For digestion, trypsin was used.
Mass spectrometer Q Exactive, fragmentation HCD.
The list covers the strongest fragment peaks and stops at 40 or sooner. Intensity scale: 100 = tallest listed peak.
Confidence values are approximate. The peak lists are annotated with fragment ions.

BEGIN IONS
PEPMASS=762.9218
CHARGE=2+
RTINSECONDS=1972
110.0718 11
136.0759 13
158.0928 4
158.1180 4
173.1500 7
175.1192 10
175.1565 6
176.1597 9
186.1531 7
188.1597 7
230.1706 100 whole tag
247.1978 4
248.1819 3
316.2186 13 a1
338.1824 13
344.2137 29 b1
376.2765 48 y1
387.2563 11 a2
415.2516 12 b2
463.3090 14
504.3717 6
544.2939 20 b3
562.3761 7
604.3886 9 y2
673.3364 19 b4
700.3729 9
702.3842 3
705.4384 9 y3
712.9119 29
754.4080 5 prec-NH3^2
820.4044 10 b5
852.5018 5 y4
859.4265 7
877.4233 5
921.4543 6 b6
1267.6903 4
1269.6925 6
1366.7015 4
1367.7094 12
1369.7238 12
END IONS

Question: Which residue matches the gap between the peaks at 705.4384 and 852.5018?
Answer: The spacing comes out at 147.0634. That corresponds to phenylalanine (F), residue mass 147.0684.

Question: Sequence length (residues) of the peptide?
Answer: The peptide has 8 residues.

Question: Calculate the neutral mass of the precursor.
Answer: The calculation (m/z − 1.00728) × 2 returns 1523.829 Da.

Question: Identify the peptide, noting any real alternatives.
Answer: (tmt)-NAEEFTK(succ)K(tmt)
Confidence: 0.90

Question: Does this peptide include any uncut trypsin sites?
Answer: There are none.

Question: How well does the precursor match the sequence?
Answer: The theoretical value, m/z 762.9191, yields a relative error of +3.5 ppm.